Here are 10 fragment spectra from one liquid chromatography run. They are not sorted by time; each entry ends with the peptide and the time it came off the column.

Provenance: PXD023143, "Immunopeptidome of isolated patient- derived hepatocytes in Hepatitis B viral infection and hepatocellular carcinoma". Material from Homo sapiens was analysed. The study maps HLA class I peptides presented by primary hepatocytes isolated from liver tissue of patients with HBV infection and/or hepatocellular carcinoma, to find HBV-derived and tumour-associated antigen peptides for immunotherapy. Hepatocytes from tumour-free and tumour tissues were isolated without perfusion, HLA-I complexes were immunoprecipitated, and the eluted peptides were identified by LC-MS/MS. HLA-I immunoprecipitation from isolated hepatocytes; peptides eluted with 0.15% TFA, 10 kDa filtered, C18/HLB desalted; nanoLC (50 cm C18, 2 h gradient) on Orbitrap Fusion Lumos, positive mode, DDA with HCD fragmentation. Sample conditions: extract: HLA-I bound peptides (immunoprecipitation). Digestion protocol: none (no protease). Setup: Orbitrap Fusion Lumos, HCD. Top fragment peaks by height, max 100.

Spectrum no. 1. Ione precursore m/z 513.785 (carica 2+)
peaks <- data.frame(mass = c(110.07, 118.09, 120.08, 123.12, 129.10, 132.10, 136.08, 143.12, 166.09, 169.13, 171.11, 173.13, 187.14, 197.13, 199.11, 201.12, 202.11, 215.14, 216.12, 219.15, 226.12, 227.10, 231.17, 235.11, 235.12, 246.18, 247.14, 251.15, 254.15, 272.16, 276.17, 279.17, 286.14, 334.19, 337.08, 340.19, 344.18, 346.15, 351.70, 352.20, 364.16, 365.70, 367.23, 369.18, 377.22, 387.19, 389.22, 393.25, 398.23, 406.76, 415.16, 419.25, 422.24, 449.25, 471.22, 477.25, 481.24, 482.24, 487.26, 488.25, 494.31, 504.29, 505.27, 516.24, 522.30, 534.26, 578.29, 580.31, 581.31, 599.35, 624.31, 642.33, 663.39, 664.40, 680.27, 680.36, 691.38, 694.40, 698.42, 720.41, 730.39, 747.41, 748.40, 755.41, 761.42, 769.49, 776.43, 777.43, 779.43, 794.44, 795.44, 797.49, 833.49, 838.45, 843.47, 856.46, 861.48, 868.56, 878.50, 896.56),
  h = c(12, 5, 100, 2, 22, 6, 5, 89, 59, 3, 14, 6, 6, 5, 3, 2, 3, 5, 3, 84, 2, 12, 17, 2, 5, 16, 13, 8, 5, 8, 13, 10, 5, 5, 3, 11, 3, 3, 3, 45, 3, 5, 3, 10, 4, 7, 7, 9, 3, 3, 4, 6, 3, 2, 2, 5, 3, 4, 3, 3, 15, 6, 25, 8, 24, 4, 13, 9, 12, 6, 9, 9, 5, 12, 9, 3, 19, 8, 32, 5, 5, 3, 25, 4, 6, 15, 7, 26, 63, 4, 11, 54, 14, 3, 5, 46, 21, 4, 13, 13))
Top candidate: GITLHPELF (confident)
Identified fragments:
mz,ion
110.07,imm. H
120.08,imm. F
143.12,a2+
166.09,y1+
171.11,b2+
254.15,b3-H2O+
272.16,b3+
279.17,y2+
340.19,internal PEL
346.15,internal HPE-H2O
364.16,internal HPE
365.70,b7-H2O++
367.23,b4-H2O+
422.24,b8-H2O++
449.25,internal TLHP
477.25,internal LHPE
487.26,y4-H2O+
494.31,a5+
504.29,b5-H2O+
505.27,y4+
522.30,b5+
624.31,y5-H2O+
642.33,y5+
720.41,a7+
730.39,b7-H2O+
748.40,b7+
755.41,y6+
833.49,a8+
838.45,y7-H2O+
843.47,b8-H2O+
856.46,y7+
861.48,b8+
Likely also present: HLTEVLTLV [z=2] - y1+ 118.09, y2+ 231.17, b2+ 251.15, b3+ 352.20, b4+ 481.24, b5+ 580.31, b7+ 794.44
Eluted at 75.0 min

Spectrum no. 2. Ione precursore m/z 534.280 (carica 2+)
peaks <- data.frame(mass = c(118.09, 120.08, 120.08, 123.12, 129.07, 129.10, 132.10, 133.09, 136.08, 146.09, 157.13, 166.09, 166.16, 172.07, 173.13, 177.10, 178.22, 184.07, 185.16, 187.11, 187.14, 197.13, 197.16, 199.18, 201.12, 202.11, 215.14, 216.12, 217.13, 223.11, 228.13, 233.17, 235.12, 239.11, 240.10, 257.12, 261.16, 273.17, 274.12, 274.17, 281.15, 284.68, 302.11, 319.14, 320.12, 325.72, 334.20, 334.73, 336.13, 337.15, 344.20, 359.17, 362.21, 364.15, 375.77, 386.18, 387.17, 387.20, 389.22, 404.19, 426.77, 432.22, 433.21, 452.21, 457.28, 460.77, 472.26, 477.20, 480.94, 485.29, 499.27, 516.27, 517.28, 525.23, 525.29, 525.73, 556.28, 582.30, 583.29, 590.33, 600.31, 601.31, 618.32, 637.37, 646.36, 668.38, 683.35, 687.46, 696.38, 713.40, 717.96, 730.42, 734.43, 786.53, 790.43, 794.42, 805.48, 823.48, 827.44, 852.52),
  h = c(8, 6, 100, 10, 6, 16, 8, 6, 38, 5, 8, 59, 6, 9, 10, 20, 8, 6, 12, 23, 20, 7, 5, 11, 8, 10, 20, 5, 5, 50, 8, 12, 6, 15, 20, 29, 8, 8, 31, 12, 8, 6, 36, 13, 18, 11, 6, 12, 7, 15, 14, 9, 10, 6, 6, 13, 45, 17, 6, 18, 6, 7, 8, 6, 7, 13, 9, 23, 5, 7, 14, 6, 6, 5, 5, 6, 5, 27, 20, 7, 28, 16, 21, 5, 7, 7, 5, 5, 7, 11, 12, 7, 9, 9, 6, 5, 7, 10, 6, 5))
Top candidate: QQFLTINGF (confident)
Identified fragments:
mz,ion
120.08,imm. F
166.09,y1+
223.11,y2+
239.11,b2-H2O+
240.10,b2-NH3+
257.12,b2+
319.14,y3-H2O+
320.12,y3-NH3+
337.15,y3+
344.20,internal FLT-H2O
362.21,internal FLT
386.18,b3-H2O+
387.17,b3-NH3+
389.22,internal QFL
404.19,b3+
432.22,y4-H2O+
433.21,y4-NH3+
499.27,b4-H2O+
517.28,b4+
590.33,a5+
600.31,b5-H2O+
618.32,b5+
646.36,y6-H2O+
713.40,b6-H2O+
827.44,b7-H2O+
Eluted at 85.2 min

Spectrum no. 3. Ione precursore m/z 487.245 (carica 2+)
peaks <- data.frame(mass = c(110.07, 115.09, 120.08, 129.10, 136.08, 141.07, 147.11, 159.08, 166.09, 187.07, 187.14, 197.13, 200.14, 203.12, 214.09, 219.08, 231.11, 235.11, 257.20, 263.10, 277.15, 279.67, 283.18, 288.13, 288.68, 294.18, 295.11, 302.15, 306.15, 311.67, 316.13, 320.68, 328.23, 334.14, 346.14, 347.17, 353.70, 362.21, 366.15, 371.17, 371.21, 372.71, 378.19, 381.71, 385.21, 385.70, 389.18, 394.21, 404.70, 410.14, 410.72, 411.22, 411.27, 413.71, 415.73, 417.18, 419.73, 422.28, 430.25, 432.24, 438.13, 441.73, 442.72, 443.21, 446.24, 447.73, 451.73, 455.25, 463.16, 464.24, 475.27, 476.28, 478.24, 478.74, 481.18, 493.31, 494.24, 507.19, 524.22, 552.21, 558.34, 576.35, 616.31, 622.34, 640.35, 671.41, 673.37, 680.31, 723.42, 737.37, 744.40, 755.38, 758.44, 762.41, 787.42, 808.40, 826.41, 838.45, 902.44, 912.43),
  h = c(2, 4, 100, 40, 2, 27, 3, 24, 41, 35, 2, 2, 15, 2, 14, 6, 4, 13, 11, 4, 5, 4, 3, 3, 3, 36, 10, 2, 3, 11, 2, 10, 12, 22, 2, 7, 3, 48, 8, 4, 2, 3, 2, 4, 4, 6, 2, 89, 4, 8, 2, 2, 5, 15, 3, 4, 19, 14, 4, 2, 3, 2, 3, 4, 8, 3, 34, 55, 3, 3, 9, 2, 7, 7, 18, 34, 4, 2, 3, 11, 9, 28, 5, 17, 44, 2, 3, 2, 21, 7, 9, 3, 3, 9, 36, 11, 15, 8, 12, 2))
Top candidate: ADFM[Oxidation]AKKF (confident)
Identified fragments:
mz,ion
120.08,imm. F
159.08,a2+
166.09,y1+
187.07,b2+
200.14,internal AK
219.08,internal M[Oxidation]A
235.11,internal DF-CO
257.20,internal KK
263.10,internal DF
277.15,y2-NH3+
288.68,y5-CH4SO++
294.18,y2+
295.11,internal FM[Oxidation]
306.15,a3+
316.13,b3-H2O+
320.68,y5++
328.23,internal AKK
334.14,b3+
347.17,internal M[Oxidation]AK
362.21,y6-CH4SO++
366.15,internal FM[Oxidation]A
385.70,y6-NH3++
394.21,y6++
404.70,b7++
410.14,internal DFM[Oxidation]
417.18,b4-CH4SO+
419.73,y7-CH4SO++
422.28,y3+
442.72,y7-H2O++
443.21,y7-NH3++
451.73,y7++
455.25,p-CH4SO++
463.16,b4-H2O+
475.27,internal M[Oxidation]AKK
478.24,p-H2O++
478.74,p-NH3++
481.18,b4+
493.31,y4+
494.24,internal FM[Oxidation]AK
524.22,a5+
552.21,b5+
576.35,y5-CH4SO+
616.31,b6-CH4SO+
640.35,y5+
680.31,b6+
723.42,y6-CH4SO+
744.40,b7-CH4SO+
787.42,y6+
808.40,b7+
838.45,y7-CH4SO+
902.44,y7+
Eluted at 35.9 min

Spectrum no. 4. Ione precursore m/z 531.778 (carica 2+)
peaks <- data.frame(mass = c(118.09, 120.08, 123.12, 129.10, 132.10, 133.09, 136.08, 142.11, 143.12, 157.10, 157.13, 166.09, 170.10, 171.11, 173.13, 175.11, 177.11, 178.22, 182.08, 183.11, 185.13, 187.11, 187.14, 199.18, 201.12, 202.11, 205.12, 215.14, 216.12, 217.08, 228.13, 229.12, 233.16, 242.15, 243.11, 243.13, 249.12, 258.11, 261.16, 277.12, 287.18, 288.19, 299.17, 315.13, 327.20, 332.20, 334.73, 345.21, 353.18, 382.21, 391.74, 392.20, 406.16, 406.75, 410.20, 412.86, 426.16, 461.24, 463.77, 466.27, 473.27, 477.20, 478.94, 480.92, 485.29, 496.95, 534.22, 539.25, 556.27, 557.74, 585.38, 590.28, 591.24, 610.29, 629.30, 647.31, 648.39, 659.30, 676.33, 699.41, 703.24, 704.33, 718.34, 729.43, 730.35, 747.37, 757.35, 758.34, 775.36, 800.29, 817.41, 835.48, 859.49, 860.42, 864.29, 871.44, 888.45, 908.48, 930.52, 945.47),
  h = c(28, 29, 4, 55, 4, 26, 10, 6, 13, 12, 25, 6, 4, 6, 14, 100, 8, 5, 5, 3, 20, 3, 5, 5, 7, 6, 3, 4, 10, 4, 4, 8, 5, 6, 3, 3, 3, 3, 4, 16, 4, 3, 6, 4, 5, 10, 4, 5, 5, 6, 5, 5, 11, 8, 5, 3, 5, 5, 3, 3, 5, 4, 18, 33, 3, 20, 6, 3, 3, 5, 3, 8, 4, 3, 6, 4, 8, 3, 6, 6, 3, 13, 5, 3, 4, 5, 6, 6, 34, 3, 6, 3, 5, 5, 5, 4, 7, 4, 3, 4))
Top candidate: ALFEEQGIGV (confident)
Identified fragments:
mz,ion
118.09,y1+
120.08,imm. F
157.10,y2-H2O+
157.13,a2+
175.11,y2+
185.13,b2+
228.13,internal GIG
288.19,y3+
299.17,internal QGI
315.13,internal EQG
327.20,y4-H2O+
332.20,b3+
345.21,y4+
406.16,internal FEE
461.24,b4+
473.27,y5+
534.22,internal FEEQ
590.28,b5+
718.34,b6+
747.37,a7+
757.35,b7-H2O+
758.34,b7-NH3+
775.36,b7+
860.42,y8-H2O+
888.45,b8+
945.47,b9+
Eluted at 75.4 min

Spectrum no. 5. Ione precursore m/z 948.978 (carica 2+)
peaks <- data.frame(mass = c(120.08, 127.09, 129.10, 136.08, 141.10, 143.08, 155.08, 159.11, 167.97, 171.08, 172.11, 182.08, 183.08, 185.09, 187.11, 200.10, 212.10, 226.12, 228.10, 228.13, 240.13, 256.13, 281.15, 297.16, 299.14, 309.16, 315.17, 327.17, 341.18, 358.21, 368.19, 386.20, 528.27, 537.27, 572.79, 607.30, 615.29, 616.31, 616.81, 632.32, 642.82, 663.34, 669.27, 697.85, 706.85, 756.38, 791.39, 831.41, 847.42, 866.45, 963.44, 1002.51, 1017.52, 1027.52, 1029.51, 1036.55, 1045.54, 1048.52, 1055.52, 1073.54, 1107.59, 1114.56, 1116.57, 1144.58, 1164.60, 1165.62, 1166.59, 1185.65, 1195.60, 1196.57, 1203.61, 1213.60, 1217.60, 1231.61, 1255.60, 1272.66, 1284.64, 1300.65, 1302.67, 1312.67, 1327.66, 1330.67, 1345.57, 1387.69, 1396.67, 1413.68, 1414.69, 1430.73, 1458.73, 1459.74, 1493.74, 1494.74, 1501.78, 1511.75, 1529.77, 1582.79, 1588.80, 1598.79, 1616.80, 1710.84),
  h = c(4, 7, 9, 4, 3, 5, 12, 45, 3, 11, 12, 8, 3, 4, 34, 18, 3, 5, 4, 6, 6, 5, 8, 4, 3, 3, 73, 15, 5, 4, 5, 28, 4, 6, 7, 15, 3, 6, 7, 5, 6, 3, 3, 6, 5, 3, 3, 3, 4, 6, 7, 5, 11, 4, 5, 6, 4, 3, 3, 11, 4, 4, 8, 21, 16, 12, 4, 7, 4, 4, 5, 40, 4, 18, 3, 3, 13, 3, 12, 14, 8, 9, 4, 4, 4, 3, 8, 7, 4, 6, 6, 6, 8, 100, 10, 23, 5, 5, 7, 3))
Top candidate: SVQAPSYGARPVSSAASVY (confident)
Identified fragments:
mz,ion
136.08,imm. Y
143.08,internal AA
159.11,a2+
172.11,internal QA-CO
182.08,y1+
185.09,internal PS
187.11,b2+
200.10,internal QA
228.13,internal VQ
256.13,internal APS
281.15,y2+
297.16,b3-H2O+
315.17,b3+
358.21,a4+
368.19,b4-H2O+
386.20,b4+
632.32,internal PSYGAR
756.38,y15++
1017.52,b10+
1036.55,y10+
1107.59,y11+
1114.56,b11+
1164.60,y12+
1300.65,b13+
1327.66,y13+
1387.69,b14+
1396.67,y14-H2O+
1414.69,y14+
1430.73,a15+
1458.73,b15+
1459.74,b15+ 13C
1493.74,y15-H2O+
1494.74,y15-H2O+ 13C
1501.78,a16+
1511.75,y15+
1529.77,b16+
1582.79,y16+
1588.80,a17+
1598.79,b17-H2O+
1616.80,b17+
1710.84,y17+
Eluted at 53.3 min

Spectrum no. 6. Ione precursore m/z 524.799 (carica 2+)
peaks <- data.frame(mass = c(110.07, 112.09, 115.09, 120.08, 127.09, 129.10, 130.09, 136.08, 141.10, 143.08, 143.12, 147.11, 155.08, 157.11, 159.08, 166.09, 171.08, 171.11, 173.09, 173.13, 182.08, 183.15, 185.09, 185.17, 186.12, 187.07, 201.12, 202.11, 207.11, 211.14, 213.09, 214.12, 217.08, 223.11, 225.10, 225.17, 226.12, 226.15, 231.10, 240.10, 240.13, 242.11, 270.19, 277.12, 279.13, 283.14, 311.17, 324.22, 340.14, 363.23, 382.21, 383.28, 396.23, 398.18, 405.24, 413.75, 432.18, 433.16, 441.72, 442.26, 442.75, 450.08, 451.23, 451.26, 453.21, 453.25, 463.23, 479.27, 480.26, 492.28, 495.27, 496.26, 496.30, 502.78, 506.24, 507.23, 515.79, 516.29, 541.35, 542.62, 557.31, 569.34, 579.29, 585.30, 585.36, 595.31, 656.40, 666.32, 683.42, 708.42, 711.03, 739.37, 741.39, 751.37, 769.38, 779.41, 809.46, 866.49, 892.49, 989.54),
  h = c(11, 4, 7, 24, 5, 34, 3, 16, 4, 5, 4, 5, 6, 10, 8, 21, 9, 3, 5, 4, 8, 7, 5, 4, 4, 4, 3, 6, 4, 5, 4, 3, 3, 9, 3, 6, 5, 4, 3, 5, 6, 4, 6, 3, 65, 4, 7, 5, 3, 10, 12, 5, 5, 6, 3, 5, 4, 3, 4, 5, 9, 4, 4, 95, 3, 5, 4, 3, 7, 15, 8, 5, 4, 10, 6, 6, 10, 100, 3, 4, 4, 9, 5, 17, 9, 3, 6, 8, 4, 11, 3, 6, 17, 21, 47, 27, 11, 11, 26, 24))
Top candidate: RIIGERTGF (confident)
Identified fragments:
mz,ion
112.09,imm. R-NH3
120.08,imm. F
166.09,y1+
223.11,y2+
270.19,b2+
363.23,b6++
383.28,b3+
405.24,b7-NH3++
413.75,b7++
442.26,b8++
463.23,y4-NH3+
480.26,y4+
515.79,p-H2O++
516.29,p-NH3++
541.35,a5+
569.34,b5+
666.32,y6+
708.42,b6-NH3+
779.41,y7+
809.46,b7-NH3+
866.49,b8-NH3+
892.49,y8+
Eluted at 40.6 min

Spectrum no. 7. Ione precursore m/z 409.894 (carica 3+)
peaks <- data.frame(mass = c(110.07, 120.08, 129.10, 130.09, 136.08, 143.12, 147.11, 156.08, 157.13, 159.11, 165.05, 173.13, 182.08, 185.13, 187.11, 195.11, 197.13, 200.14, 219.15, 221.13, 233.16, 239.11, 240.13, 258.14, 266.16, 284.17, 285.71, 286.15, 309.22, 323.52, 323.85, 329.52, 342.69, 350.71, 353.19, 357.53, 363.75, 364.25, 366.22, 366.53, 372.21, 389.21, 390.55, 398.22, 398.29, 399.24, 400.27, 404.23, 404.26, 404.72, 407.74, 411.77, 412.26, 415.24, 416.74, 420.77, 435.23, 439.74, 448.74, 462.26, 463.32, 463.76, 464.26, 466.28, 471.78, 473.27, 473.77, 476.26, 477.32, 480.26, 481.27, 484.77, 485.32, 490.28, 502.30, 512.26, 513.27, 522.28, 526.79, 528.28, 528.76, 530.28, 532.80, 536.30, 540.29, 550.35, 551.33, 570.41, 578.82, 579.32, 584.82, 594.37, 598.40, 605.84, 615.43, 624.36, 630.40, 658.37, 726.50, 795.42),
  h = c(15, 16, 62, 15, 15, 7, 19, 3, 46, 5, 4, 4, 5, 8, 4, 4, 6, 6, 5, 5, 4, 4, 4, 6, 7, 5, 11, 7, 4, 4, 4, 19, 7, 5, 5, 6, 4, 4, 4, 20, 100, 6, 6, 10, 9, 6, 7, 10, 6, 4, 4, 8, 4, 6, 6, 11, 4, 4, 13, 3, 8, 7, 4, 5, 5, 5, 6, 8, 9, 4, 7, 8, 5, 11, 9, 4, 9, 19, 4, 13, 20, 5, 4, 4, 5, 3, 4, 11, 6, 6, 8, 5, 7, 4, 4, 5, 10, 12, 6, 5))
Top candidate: ALFTHKM[Oxidation]VHK (confident)
Identified fragments:
mz,ion
110.07,imm. H
120.08,imm. F
129.10,y1-H2O+
130.09,y1-NH3+
147.11,y1+
157.13,a2+
185.13,b2+
266.16,y2-H2O+
284.17,y2+
366.22,y6-CH4SO++
398.22,y6++
415.24,b4-H2O+
416.74,y7-CH4SO++
439.74,y7-H2O++
448.74,y7++
466.28,y4-CH4SO+
490.28,y8-CH4SO++
512.26,y4-H2O+
513.27,y8-H2O++
522.28,y8++
530.28,y4+
578.82,y9++
579.32,y9++ 13C
594.37,y5-CH4SO+
658.37,y5+
795.42,y6+
Likely also present: RLKSIKNIQK [z=3] - b3+ 398.29, b4+ 485.32, y4+ 502.30, b5+ 598.40, y5+ 630.40, b6+ 726.50
Eluted at 22.9 min

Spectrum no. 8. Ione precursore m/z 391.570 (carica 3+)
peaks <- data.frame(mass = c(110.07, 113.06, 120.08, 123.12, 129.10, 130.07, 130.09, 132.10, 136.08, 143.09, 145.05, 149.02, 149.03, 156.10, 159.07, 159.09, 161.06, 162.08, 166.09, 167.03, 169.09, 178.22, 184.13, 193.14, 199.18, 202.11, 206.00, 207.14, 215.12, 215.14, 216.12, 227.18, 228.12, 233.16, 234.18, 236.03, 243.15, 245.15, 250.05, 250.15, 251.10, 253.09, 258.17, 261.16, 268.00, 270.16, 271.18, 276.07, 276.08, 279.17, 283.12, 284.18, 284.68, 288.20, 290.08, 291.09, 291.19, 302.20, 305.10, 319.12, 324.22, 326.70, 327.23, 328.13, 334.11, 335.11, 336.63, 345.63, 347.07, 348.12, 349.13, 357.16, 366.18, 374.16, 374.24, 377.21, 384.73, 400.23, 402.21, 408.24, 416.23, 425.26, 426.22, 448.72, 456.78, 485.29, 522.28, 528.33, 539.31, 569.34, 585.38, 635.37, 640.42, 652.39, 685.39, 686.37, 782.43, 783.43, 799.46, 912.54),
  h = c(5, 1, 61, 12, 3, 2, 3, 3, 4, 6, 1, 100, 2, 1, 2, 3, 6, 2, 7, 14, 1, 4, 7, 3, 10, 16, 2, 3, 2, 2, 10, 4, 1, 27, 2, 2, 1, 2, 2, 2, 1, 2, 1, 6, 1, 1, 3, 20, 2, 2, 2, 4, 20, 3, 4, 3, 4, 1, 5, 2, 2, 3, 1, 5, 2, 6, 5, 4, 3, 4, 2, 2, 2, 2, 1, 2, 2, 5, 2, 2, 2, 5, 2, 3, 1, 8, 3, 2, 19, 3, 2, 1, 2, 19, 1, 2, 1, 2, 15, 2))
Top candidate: FLLFINHRL (confident)
Identified fragments:
mz,ion
110.07,imm. H
120.08,imm. F
132.10,y1+
233.16,a2+
243.15,b2-H2O+
261.16,b2+
270.16,y4++
271.18,y2-NH3+
288.20,y2+
326.70,y5++
400.23,y6++
408.24,y3-NH3+
425.26,y3+
456.78,y7++
522.28,y4-NH3+
539.31,y4+
635.37,y5-NH3+
652.39,y5+
782.43,y6-NH3+
799.46,y6+
912.54,y7+
Eluted at 74.0 min

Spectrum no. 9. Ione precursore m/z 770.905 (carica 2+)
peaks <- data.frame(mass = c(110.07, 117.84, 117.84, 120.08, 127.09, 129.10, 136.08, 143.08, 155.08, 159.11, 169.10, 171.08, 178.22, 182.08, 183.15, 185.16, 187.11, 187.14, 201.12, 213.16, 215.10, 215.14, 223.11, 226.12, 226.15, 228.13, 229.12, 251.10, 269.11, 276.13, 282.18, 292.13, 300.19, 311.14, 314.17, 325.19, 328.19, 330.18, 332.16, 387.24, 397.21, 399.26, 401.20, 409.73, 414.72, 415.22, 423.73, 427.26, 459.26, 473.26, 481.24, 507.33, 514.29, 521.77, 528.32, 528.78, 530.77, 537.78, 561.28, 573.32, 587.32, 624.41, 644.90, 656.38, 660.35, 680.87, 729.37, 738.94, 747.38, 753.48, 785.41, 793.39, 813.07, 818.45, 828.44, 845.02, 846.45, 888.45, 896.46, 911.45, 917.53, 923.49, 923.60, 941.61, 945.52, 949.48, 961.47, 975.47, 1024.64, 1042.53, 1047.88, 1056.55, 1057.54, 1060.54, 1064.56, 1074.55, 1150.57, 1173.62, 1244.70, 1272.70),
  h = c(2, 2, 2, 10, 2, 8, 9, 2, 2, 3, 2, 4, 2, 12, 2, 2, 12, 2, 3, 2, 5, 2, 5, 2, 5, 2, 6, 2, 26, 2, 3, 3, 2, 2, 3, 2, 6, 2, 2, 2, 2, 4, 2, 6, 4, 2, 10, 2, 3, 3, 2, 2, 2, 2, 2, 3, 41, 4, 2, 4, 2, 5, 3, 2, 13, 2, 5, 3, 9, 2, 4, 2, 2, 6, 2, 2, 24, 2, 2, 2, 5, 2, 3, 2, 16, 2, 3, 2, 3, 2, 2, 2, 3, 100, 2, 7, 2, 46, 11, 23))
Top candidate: FQREVSVVDLVSY (confident)
Identified fragments:
mz,ion
120.08,imm. F
136.08,imm. Y
159.11,internal VS-CO
169.10,internal VS-H2O
182.08,y1+
185.16,internal LV-CO
187.11,internal VS
201.12,internal EV-CO
213.16,internal LV
215.10,internal VD
229.12,internal EV
251.10,y2-H2O+
269.11,y2+
276.13,b2+
282.18,internal LVS-H2O
300.19,internal LVS
314.17,internal VVD
328.19,internal VDL
401.20,internal SVVD
414.72,b7-H2O++
423.73,b7++
427.26,internal VVDL
473.26,b8++
521.77,b9-H2O++
530.77,b9++
561.28,b4+
587.32,b10++
660.35,b5+
729.37,b6-H2O+
747.38,b6+
818.45,a7+
828.44,b7-H2O+
846.45,b7+
917.53,a8+
945.52,b8+
1042.53,b9-H2O+
1060.54,b9+
1173.62,b10+
1244.70,a11+
1272.70,b11+
Eluted at 75.4 min

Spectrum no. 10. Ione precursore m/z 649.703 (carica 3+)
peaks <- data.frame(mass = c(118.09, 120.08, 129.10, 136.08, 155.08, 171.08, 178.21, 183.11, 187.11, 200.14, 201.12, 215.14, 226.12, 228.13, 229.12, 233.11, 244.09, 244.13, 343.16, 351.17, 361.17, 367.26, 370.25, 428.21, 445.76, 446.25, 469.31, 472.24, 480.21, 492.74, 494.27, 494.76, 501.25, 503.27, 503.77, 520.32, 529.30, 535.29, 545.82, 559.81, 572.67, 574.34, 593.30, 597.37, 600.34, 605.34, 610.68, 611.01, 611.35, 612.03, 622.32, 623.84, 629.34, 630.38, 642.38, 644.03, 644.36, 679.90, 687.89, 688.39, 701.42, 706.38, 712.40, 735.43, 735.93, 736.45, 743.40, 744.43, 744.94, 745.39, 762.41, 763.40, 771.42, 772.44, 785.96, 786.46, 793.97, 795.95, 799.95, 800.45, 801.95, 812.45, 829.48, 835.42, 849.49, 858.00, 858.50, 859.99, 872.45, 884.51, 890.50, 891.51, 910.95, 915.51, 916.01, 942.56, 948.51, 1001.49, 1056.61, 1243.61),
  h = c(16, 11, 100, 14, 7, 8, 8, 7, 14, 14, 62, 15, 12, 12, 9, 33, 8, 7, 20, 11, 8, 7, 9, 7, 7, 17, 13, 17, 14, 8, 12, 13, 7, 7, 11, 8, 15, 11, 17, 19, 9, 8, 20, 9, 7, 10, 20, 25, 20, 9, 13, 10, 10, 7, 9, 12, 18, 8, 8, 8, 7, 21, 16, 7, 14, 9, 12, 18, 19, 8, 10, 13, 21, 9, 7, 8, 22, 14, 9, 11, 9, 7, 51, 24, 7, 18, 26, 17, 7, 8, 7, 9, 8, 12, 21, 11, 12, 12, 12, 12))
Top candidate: DLKDKYKNIGAKLVQDV (confident)
Identified fragments:
mz,ion
118.09,y1+
136.08,imm. Y
201.12,a2+
229.12,b2+
233.11,y2+
343.16,y3-H2O+
361.17,y3+
370.25,internal IGAK
446.25,b7++
469.31,internal KLVQ
472.24,b4+
494.27,b8-H2O++
494.76,b8-H2O++ 13C
503.27,b8++
535.29,internal KDKY
559.81,b9++
600.34,b5+
623.84,b11++
644.03,p-NH3+++
644.36,p-NH3+++ 13C
687.89,b12++
688.39,b12++ 13C
701.42,y6+
735.43,b13-H2O++
744.43,b13++
744.94,b13++ 13C
745.39,b6-H2O+
763.40,b6+
793.97,b14++
795.95,y14++
812.45,y8-NH3+
829.48,y8+
849.49,b15-NH3++
858.00,b15++
858.50,b15++ 13C
859.99,y15++
915.51,b16++
916.01,b16++ 13C
942.56,y9+
1056.61,y10+
Eluted at 60.0 min